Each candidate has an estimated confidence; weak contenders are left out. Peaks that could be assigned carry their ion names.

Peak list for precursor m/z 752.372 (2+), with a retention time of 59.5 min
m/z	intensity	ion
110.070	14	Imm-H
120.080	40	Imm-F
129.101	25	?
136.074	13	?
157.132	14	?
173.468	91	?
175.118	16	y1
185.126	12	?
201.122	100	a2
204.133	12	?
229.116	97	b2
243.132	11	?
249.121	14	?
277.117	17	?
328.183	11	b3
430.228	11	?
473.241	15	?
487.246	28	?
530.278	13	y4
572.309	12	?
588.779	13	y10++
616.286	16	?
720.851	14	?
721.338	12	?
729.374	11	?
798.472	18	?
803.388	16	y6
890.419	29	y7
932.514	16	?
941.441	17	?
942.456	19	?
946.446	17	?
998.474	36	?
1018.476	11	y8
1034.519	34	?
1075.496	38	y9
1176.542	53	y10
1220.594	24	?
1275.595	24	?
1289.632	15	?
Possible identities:
- DLVTGQSSWHAFR, 0.99
Mods: none
Share of listed intensity explained: 45%
Cleavages seen: 8 of 12
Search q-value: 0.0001
Precursor neutral mass: 1502.729 Da
Probably mixed in: VEFEGPDIEGPEGK [z=2] - 204.133 y2, 430.228 y4, 487.246 y5, 616.286 y6, 729.374 y7, 998.474 y10

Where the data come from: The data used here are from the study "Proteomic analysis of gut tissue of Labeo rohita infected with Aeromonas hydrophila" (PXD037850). This sample is of Labeo rohita origin. Experimental condition: material: intestine tissue; treatment: vehicle (PBS injection); time: 48 hours post infection. Protein cleavage by trypsin. Fragmentation was carried out by HCD, with Orbitrap Fusion as the instrument.